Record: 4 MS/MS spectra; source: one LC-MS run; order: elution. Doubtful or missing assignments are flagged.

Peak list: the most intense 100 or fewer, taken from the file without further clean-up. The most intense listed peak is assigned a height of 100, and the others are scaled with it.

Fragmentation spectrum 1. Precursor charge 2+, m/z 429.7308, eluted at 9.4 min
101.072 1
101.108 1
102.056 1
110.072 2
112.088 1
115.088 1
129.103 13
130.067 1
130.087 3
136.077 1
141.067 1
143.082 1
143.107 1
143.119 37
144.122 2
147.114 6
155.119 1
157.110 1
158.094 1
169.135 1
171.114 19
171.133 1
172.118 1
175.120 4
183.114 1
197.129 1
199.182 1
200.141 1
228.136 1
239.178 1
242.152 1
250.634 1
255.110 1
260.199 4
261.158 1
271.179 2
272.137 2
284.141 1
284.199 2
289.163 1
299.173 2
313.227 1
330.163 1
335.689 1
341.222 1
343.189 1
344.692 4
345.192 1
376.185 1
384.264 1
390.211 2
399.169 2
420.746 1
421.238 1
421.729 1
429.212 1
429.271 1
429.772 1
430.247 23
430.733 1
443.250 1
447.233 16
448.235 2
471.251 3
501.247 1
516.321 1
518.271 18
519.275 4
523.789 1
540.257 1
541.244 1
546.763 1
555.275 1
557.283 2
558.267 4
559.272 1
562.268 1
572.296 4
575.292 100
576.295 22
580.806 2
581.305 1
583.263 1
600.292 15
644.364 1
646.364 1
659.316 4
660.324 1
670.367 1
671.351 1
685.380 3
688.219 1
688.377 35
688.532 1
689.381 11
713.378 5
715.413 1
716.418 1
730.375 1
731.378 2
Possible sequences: no peptide assigned
Part of the spectrum fits: GIIGAGTNR [z=2] - b2 171.114, y1 175.120, b3 284.199, y2 289.163, y3 390.211, y4 447.233, y5 518.271, y6 575.292, y7 688.377

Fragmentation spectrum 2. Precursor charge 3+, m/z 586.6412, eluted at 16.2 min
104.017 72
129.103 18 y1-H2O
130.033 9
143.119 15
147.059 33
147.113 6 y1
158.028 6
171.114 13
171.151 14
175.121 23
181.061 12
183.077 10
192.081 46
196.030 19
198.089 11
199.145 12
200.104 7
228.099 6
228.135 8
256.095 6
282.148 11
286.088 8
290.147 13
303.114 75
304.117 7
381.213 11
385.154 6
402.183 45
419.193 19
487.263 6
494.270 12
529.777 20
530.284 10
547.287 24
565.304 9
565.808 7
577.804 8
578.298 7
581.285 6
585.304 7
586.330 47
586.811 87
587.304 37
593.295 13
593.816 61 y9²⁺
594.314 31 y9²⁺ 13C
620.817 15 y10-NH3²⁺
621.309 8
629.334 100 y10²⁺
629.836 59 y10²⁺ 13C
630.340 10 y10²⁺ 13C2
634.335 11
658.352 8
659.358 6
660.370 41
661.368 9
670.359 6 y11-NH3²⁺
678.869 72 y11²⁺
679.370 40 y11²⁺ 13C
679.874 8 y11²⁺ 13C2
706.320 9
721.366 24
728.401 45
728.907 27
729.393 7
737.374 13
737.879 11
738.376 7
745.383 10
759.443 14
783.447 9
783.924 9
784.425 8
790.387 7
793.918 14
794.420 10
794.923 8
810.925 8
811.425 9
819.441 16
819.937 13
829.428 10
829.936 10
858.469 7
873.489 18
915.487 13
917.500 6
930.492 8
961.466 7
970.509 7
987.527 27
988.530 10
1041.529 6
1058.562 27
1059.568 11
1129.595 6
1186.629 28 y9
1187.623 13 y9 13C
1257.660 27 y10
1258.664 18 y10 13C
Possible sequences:
1) DAGASVAEIWPDRRSK - 45%

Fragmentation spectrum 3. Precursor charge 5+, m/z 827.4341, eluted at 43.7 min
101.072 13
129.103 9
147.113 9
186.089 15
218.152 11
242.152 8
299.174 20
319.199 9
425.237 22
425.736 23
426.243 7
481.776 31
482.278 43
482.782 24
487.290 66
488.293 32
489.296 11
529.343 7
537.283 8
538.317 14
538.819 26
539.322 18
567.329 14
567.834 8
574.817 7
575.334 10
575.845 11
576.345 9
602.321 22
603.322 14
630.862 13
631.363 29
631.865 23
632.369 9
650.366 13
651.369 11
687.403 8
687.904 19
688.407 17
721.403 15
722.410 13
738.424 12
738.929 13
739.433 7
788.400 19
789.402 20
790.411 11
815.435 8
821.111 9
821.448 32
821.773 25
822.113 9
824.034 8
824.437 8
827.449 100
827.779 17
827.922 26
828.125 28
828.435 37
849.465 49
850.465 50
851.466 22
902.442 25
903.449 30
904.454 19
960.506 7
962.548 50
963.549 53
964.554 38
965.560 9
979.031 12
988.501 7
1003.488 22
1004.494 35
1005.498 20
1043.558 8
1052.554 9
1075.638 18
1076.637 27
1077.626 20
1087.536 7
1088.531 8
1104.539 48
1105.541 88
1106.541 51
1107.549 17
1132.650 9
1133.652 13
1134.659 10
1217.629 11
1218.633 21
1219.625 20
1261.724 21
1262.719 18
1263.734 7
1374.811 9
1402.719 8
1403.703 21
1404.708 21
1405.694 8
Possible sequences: unknown
Part of the spectrum fits: LSHAQLAQIIGQITTNWDPATAK [z=3] - y1 147.113, y2 218.152, y3 319.199, y5 487.290, b6 650.366, b7 721.403, y8 902.442, b9 962.548, y9 1003.488, y10 1104.539, b11 1132.650

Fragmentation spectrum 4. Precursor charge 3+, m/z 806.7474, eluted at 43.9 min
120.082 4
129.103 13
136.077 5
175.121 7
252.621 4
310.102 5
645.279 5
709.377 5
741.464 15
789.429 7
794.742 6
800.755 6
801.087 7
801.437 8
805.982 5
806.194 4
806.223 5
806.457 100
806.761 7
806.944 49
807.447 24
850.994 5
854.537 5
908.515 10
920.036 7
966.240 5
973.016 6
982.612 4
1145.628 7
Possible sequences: unassigned

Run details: Species: Acididesulfobacillus acetoxydans. Sample conditions: strain: DSM 29876; material: cells; medium: anoxic basal medium with glycerol and yeast extract; time: mid-exponential phase; treatment: nitrate as electron acceptor (20 mM nitrate). The proteins had been digested by trypsin. MS2 spectra: HCD, acquired on Orbitrap Exploris 480.